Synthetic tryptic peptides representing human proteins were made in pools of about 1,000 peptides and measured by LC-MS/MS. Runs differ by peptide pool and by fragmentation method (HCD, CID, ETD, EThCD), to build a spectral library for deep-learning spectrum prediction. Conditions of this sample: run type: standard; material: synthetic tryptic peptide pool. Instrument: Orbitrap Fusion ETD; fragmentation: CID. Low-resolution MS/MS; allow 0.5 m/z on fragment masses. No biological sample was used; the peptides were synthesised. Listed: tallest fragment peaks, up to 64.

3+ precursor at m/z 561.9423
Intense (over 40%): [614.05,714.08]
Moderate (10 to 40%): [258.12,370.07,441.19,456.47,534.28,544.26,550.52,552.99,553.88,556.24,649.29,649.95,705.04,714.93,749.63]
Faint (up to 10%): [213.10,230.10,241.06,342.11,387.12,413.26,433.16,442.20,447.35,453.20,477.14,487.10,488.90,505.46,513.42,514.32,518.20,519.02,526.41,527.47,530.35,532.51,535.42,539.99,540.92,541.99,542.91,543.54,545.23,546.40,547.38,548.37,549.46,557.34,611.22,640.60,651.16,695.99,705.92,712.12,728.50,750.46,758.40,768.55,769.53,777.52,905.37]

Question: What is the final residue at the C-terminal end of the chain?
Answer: K, that is, lysine.

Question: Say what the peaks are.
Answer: y3 413.26, y4 526.41, y7(2+) 456.47, y10(2+) 614.05, y11(2+) 649.29, y12(2+) 714.08, y13(2+) 749.63, b2 258.12, b3 387.12, y9-H2O(2+) 548.37, a2 230.10, b12(2+) or y12-H2O(2+) 705.04, p-H2O(3+) 556.24

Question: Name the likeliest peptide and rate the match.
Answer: WAEALSDFTHLHEK
Probability correct: 99%
Also possible: none found

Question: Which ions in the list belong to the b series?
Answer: b2 and b3.